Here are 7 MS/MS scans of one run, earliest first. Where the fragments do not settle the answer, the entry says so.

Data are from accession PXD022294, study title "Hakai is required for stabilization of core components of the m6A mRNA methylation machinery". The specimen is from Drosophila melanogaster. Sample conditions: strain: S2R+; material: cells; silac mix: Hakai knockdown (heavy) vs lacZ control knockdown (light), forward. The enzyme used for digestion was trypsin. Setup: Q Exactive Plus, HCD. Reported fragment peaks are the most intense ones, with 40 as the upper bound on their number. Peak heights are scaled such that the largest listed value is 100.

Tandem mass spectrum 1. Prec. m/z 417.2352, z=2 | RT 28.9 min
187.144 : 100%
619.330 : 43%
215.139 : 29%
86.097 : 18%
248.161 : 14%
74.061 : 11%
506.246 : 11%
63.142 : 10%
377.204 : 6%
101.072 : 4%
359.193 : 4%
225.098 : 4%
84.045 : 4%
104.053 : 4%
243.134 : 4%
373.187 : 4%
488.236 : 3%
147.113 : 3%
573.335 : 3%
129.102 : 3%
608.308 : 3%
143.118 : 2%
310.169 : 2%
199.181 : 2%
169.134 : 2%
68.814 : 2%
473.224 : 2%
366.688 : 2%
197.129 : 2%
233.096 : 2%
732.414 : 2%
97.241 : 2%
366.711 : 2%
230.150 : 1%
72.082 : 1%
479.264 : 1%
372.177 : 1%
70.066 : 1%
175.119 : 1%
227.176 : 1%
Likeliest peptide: TLIEETK
ID confidence: 0.99
From protein: ATPase family AAA domain-containing protein 3A homolog (bor, Q9VEX6) | Precursor neutral mass: 832.456 Da
Assignments:
187.144 : 100% "a2"
619.330 : 43% "y5"
215.139 : 29% "b2"
86.097 : 18% "imm(L/I)"
248.161 : 14% "y2"
74.061 : 11% "a1"
506.246 : 11% "y4"
63.142 : 10% "?"
377.204 : 6% "y3"
101.072 : 4% "?"
359.193 : 4% "y3-H2O"
225.098 : 4% "?"
84.045 : 4% "imm(E-H2O)"
104.053 : 4% "?"
243.134 : 4% "int IE"
373.187 : 4% "?"
488.236 : 3% "y4-H2O"
147.113 : 3% "y1"
573.335 : 3% "?"
129.102 : 3% "y1-H2O"
608.308 : 3% "?"
143.118 : 2% "?"
310.169 : 2% "y5++"
199.181 : 2% "int LI-CO"
169.134 : 2% "?"
68.814 : 2% "?"
473.224 : 2% "int IEET"
366.688 : 2% "?"
197.129 : 2% "b2-H2O"
233.096 : 2% "?"
732.414 : 2% "y6"
97.241 : 2% "?"
366.711 : 2% "y6++"
230.150 : 1% "y2-H2O"
72.082 : 1% "?"
479.264 : 1% "?"
372.177 : 1% "int IEE"
70.066 : 1% "?"
175.119 : 1% "?"
227.176 : 1% "int LI"

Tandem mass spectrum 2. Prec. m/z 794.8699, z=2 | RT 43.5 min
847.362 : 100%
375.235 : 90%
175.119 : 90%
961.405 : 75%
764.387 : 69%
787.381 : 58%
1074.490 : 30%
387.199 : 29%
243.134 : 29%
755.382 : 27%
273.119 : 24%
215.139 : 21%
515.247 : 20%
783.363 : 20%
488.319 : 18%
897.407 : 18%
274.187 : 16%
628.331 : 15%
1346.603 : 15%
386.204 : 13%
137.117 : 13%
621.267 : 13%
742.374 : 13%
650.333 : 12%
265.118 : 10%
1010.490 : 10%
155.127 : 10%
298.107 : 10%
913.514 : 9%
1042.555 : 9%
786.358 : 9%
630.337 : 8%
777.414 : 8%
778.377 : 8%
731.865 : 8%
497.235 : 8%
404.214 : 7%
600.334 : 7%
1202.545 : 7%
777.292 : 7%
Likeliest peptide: LESGQINPESM[+15.9949]PDR
ID confidence: 0.99
From protein: JIL-1 anchoring and stabilizing protein, isoform A (Jasper, Q9VAA9) | Precursor neutral mass: 1587.725 Da
Assignments:
847.362 : 100% "y7"
375.235 : 90% "?"
175.119 : 90% "y1"
961.405 : 75% "y8"
764.387 : 69% "?"
787.381 : 58% "?"
1074.490 : 30% "y9"
387.199 : 29% "y3"
243.134 : 29% "b2"
755.382 : 27% "?"
273.119 : 24% "y2-NH3"
215.139 : 21% "a2"
515.247 : 20% "b5"
783.363 : 20% "y7-CH4SO"
488.319 : 18% "?"
897.407 : 18% "y8-CH4SO"
274.187 : 16% "?"
628.331 : 15% "b6"
1346.603 : 15% "y12"
386.204 : 13% "int SGQI"
137.117 : 13% "?"
621.267 : 13% "y5"
742.374 : 13% "b7"
650.333 : 12% "?"
265.118 : 10% "?"
1010.490 : 10% "y9-CH4SO"
155.127 : 10% "?"
298.107 : 10% "?"
913.514 : 9% "?"
1042.555 : 9% "?"
786.358 : 9% "parent-NH3++"
630.337 : 8% "?"
777.414 : 8% "?"
778.377 : 8% "?"
731.865 : 8% "?"
497.235 : 8% "b5-H2O"
404.214 : 7% "?"
600.334 : 7% "a6"
1202.545 : 7% "b11"
777.292 : 7% "?"

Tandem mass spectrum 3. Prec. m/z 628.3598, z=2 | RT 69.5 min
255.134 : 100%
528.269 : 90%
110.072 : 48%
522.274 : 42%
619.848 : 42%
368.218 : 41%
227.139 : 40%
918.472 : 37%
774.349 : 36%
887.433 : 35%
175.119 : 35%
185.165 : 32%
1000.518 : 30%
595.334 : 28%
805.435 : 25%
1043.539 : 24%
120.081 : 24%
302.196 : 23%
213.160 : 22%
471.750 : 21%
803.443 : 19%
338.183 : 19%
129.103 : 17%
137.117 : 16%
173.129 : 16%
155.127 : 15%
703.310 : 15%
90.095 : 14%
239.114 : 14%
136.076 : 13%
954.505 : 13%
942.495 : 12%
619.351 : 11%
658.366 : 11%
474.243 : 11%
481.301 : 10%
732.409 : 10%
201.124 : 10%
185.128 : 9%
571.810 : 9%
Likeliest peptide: RAELEQALGIR
ID confidence: 0.60
Precursor neutral mass: 1254.705 Da
Assignments:
255.134 : 100% "?"
528.269 : 90% "?"
110.072 : 48% "?"
522.274 : 42% "?"
619.848 : 42% "parent-NH3++"
368.218 : 41% "?"
227.139 : 40% "?"
918.472 : 37% "?"
774.349 : 36% "?"
887.433 : 35% "?"
175.119 : 35% "y1"
185.165 : 32% "?"
1000.518 : 30% "?"
595.334 : 28% "?"
805.435 : 25% "?"
1043.539 : 24% "?"
120.081 : 24% "?"
302.196 : 23% "?"
213.160 : 22% "?"
471.750 : 21% "?"
803.443 : 19% "?"
338.183 : 19% "?"
129.103 : 17% "?"
137.117 : 16% "?"
173.129 : 16% "?"
155.127 : 15% "?"
703.310 : 15% "?"
90.095 : 14% "?"
239.114 : 14% "?"
136.076 : 13% "?"
954.505 : 13% "?"
942.495 : 12% "?"
619.351 : 11% "parent-H2O++"
658.366 : 11% "?"
474.243 : 11% "?"
481.301 : 10% "?"
732.409 : 10% "?"
201.124 : 10% "?"
185.128 : 9% "?"
571.810 : 9% "?"

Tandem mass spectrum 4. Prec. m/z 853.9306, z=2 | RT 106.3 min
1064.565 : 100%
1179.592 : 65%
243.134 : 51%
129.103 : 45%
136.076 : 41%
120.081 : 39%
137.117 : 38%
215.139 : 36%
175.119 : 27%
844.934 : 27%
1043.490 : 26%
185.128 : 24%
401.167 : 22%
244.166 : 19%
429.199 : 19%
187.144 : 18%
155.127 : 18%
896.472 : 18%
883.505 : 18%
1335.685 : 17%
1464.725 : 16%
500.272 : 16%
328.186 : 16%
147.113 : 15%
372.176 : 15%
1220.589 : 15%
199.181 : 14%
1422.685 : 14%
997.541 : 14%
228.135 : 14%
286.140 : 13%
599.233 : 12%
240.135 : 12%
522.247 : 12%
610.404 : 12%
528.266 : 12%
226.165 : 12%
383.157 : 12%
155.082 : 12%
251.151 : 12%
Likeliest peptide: LEEGVDPASFTAETLK
ID confidence: 0.90
From protein: Medium-chain acyl-CoA ligase ACSF2, mitochondrial (Acsf2, Q9VMR6) | Precursor neutral mass: 1705.847 Da
Assignments:
1064.565 : 100% "y10"
1179.592 : 65% "y11"
243.134 : 51% "b2"
129.103 : 45% "y1-H2O"
136.076 : 41% "?"
120.081 : 39% "imm(F)"
137.117 : 38% "?"
215.139 : 36% "a2"
175.119 : 27% "?"
844.934 : 27% "?"
1043.490 : 26% "?"
185.128 : 24% "?"
401.167 : 22% "int EGVD"
244.166 : 19% "?"
429.199 : 19% "b4"
187.144 : 18% "?"
155.127 : 18% "?"
896.472 : 18% "y8"
883.505 : 18% "?"
1335.685 : 17% "y13"
1464.725 : 16% "y14"
500.272 : 16% "a5"
328.186 : 16% "?"
147.113 : 15% "y1"
372.176 : 15% "b3"
1220.589 : 15% "?"
199.181 : 14% "?"
1422.685 : 14% "?"
997.541 : 14% "?"
228.135 : 14% "?"
286.140 : 13% "int EGV"
599.233 : 12% "?"
240.135 : 12% "?"
522.247 : 12% "?"
610.404 : 12% "?"
528.266 : 12% "b5"
226.165 : 12% "?"
383.157 : 12% "?"
155.082 : 12% "?"
251.151 : 12% "?"

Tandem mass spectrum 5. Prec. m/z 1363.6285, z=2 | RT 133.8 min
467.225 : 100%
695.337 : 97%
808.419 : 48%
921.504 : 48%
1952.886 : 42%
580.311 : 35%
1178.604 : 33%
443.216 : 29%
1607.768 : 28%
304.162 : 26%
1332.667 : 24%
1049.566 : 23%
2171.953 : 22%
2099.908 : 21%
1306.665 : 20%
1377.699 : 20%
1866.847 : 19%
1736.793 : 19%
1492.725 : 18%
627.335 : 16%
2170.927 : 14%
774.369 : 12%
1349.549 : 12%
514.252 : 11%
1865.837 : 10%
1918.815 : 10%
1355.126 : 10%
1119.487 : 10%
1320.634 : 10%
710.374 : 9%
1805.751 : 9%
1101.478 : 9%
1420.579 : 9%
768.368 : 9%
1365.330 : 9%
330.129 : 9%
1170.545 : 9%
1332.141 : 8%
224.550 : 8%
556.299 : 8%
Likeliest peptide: LAEELAM[+15.9949]SEEDDAQEQLIDIYER
ID confidence: 0.99
From protein: ATP-binding cassette sub-family F member 2 (Dmel\CG9281, Q9VXR5) | Precursor neutral mass: 2725.242 Da
Assignments:
467.225 : 100% "y3"
695.337 : 97% "y5"
808.419 : 48% "y6"
921.504 : 48% "y7"
1952.886 : 42% "y16"
580.311 : 35% "y4"
1178.604 : 33% "y9"
443.216 : 29% "b4"
1607.768 : 28% "y13"
304.162 : 26% "y2"
1332.667 : 24% "?"
1049.566 : 23% "y8"
2171.953 : 22% "?"
2099.908 : 21% "y17"
1306.665 : 20% "y10"
1377.699 : 20% "y11"
1866.847 : 19% "y15 isotope"
1736.793 : 19% "y14"
1492.725 : 18% "y12"
627.335 : 16% "b6"
2170.927 : 14% "y18"
774.369 : 12% "b7"
1349.549 : 12% "b12"
514.252 : 11% "?"
1865.837 : 10% "y15"
1918.815 : 10% "b17"
1355.126 : 10% "?"
1119.487 : 10% "b10"
1320.634 : 10% "?"
710.374 : 9% "b7-CH4SO"
1805.751 : 9% "b16"
1101.478 : 9% "b10-H2O"
1420.579 : 9% "b13"
768.368 : 9% "?"
1365.330 : 9% "?"
330.129 : 9% "int AEE"
1170.545 : 9% "?"
1332.141 : 8% "?"
224.550 : 8% "?"
556.299 : 8% "b5"

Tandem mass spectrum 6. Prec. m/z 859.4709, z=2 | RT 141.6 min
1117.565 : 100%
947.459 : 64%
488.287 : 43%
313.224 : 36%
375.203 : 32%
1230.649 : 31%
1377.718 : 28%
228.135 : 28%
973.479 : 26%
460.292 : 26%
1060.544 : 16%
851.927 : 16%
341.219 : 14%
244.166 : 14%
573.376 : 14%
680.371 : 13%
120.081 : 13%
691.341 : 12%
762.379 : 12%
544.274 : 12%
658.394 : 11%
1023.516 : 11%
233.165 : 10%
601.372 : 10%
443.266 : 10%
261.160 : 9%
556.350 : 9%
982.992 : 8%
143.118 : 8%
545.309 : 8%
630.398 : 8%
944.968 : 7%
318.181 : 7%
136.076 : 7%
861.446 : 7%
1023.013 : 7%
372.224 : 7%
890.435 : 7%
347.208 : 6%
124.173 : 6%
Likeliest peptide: IGGIFIGIGQAFGDQPK
ID confidence: 0.99
From protein: Sorting nexin (SH3PX1, Q9NCC3) | Precursor neutral mass: 1716.927 Da
Assignments:
1117.565 : 100% "y11"
947.459 : 64% "y9"
488.287 : 43% "b5"
313.224 : 36% "a4"
375.203 : 32% "int GGIF"
1230.649 : 31% "y12"
1377.718 : 28% "y13"
228.135 : 28% "b3"
973.479 : 26% "?"
460.292 : 26% "a5"
1060.544 : 16% "y10"
851.927 : 16% "?"
341.219 : 14% "b4"
244.166 : 14% "y2"
573.376 : 14% "a6"
680.371 : 13% "?"
120.081 : 13% "imm(F)"
691.341 : 12% "y6"
762.379 : 12% "y7"
544.274 : 12% "y5"
658.394 : 11% "b7"
1023.516 : 11% "?"
233.165 : 10% "int IF-CO"
601.372 : 10% "b6"
443.266 : 10% "?"
261.160 : 9% "int IF"
556.350 : 9% "?"
982.992 : 8% "?"
143.118 : 8% "a2"
545.309 : 8% "?"
630.398 : 8% "a7"
944.968 : 7% "?"
318.181 : 7% "int GIF"
136.076 : 7% "?"
861.446 : 7% "?"
1023.013 : 7% "?"
372.224 : 7% "y3"
890.435 : 7% "y8"
347.208 : 6% "?"
124.173 : 6% "?"

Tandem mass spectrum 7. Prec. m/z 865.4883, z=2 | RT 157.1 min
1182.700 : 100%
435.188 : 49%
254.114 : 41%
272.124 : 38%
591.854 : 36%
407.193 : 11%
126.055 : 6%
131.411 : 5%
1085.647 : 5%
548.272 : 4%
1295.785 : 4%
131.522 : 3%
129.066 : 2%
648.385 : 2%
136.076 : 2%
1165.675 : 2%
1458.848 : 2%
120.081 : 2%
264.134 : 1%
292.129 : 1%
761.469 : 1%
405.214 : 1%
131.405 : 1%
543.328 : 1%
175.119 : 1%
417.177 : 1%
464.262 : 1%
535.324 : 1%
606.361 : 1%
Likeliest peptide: [+42.0106]-TQYLPPNLLALFAAR
ID confidence: 0.99
From protein: U1 small nuclear ribonucleoprotein 70 kDa (snRNP-U1-70K, P17133) | Precursor neutral mass: 1728.962 Da
Assignments:
1182.700 : 100% "y11"
435.188 : 49% "b3"
254.114 : 41% "b2-H2O"
272.124 : 38% "b2"
591.854 : 36% "y11++"
407.193 : 11% "a3"
126.055 : 6% "?"
131.411 : 5% "?"
1085.647 : 5% "y10"
548.272 : 4% "b4"
1295.785 : 4% "y12"
131.522 : 3% "?"
129.066 : 2% "?"
648.385 : 2% "y6"
136.076 : 2% "imm(Y)"
1165.675 : 2% "y11-NH3"
1458.848 : 2% "y13"
120.081 : 2% "imm(F)"
264.134 : 1% "int QY-CO"
292.129 : 1% "int QY"
761.469 : 1% "y7"
405.214 : 1% "int QYL"
131.405 : 1% "?"
543.328 : 1% "y10++"
175.119 : 1% "y1"
417.177 : 1% "b3-H2O"
464.262 : 1% "y4"
535.324 : 1% "int PPNLL"
606.361 : 1% "int PPNLLA"